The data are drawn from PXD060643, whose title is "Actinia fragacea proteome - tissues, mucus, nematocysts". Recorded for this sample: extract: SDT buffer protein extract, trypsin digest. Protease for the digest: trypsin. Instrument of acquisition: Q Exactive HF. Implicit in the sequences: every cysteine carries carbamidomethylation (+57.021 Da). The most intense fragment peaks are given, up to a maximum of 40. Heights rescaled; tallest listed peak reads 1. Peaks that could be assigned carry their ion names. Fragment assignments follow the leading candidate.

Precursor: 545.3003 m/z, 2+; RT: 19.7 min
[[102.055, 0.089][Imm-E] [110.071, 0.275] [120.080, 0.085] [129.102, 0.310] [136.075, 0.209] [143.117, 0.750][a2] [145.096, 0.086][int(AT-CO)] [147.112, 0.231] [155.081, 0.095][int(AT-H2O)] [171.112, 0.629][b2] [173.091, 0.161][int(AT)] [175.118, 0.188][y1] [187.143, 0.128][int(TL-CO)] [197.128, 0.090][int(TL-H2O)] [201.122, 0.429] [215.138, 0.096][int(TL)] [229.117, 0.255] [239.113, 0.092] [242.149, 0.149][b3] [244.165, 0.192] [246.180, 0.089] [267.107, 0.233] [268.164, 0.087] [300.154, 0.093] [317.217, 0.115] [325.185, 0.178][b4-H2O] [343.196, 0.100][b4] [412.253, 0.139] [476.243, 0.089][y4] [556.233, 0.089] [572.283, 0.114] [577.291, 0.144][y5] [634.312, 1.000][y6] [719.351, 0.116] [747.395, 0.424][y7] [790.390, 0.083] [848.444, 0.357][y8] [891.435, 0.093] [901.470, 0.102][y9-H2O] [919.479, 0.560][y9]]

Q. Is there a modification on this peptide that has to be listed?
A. Modifications to report: none.

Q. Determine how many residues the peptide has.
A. Peptide length = 11 residues.

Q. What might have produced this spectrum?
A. AVATLGTETAR
P(correct): 0.99

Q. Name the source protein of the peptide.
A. Importin subunit beta-1-like (LOC116293409, A0A6P8HVS4, Actinia tenebrosa), residues 95 to 105.